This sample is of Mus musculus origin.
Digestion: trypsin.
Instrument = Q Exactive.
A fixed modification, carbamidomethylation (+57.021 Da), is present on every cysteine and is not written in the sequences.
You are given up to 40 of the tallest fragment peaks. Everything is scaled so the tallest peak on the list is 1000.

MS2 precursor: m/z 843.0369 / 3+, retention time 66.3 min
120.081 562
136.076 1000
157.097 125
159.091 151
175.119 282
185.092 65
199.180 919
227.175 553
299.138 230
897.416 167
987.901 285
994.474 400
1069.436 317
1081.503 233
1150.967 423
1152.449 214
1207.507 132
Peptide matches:
  ILYYSCEYNFASPSNSFWTR with a sodium ion in place of a proton (+21.982 Da); the site is not settled (confidence 40%)
  anything else (confidence 60%)
Neutral mass: 2526.089 Da
Identified fragments: y1 +R (175.119) | y7 (897.416) | y8 +P (994.474) | y9 +S (1081.503) | y16^2+ (987.901) | y17^2+ +Y (1069.436) | y18^2+ +Y (1150.967) | y19^2+ +L (1207.507) | b2 +IL (227.175) | a2 (199.180) | internal SP-28 (157.097) | internal SP (185.092) | immonium F (120.081) | immonium Y (136.076) | immonium W (159.091)